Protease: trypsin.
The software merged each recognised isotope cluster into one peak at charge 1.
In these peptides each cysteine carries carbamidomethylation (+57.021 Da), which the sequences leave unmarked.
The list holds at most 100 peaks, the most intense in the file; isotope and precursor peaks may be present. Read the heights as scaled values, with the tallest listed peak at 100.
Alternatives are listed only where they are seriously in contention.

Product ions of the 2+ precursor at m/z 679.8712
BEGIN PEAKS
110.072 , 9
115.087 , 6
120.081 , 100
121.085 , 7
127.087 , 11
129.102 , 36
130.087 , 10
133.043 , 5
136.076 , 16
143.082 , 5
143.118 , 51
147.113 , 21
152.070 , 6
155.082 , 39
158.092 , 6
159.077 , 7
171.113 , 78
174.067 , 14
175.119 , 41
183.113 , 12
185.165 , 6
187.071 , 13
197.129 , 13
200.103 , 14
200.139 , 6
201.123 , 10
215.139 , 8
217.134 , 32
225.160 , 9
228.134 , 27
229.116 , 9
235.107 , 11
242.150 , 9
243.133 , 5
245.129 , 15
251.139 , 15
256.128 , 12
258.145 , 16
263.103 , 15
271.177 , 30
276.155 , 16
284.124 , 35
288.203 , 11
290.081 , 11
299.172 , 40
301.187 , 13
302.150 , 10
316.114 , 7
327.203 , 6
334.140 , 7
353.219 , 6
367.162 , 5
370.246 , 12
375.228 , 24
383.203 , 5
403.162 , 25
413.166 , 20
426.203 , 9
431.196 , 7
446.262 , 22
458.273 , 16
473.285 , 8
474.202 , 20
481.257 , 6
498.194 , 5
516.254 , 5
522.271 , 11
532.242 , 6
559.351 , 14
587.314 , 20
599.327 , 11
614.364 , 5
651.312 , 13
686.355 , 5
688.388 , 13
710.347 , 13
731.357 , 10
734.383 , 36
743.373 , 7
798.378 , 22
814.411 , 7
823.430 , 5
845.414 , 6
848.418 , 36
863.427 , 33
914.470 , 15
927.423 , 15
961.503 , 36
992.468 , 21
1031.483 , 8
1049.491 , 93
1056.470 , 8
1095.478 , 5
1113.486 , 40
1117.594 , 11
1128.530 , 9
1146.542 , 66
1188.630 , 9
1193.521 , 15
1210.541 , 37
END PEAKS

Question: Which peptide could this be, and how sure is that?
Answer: VAAGVLCELAVEK, probability 0.99

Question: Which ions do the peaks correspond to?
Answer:
  147.113 y1
  276.155 y2
  375.228 y3
  446.262 y4
  559.351 y5
  688.388 y6
  848.418 y7
  961.503 y8
  481.257 y8++
  1117.594 y10
  1188.630 y11
  171.113 b2
  242.150 b3
  299.172 b4
  129.102 y1-H2O
  130.087 y1-NH3
  258.145 y2-H2O
  522.271 y9-NH3++
  143.118 a2
  271.177 a4
  200.103 int. AAG
  228.134 int. AGV
  403.162 int. LCE
  474.202 int. CELA
  133.043 C(cam) immonium

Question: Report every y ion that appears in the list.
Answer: y1, y2, y3, y4, y5, y6, y7, y8, y10 and y11.

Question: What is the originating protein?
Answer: Armadillo segment polarity protein (SFRICE_013702, A0A2H1WLR9, Spodoptera frugiperda), residues 625 to 637; the same sequence is also encoded elsewhere (other genes: 2).